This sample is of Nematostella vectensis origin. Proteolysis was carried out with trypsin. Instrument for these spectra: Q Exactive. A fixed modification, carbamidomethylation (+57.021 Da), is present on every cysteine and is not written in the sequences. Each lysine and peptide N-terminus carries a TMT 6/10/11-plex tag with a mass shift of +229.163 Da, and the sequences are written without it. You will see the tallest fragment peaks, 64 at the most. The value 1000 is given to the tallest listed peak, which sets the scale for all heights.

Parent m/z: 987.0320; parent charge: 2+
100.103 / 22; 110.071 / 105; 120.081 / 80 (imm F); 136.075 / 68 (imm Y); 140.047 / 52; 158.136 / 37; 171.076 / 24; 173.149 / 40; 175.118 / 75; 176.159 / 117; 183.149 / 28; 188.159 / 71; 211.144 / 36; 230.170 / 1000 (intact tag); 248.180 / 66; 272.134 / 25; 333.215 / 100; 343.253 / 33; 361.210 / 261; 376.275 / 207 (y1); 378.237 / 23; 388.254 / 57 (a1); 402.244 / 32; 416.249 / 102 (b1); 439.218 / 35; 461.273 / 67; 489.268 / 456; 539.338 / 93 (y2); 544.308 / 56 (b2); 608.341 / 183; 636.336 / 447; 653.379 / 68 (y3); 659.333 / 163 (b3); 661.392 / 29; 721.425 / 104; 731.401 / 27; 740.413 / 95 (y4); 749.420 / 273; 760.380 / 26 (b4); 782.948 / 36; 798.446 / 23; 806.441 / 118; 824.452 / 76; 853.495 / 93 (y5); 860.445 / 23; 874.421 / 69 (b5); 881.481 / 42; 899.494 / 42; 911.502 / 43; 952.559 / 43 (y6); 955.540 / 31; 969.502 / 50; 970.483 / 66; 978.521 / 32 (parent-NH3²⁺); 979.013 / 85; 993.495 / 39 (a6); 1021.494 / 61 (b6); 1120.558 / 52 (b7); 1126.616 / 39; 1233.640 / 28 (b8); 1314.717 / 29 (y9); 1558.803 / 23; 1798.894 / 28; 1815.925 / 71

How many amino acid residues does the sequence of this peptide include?
Number of residues: 12.

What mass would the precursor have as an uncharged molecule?
It is 1972.049 Da, since (m/z − 1.00728) × 2 gives that value.

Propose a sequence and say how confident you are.
1) WQDTNFVLSNYK 99%

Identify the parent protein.
RING finger protein unkempt (NEMVEDRAFT_v1g84932, A7RKQ0), residues 166 to 177.

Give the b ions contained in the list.
b1, b2, b3, b4, b5, b6, b7 and b8.

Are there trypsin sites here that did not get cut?
None were missed.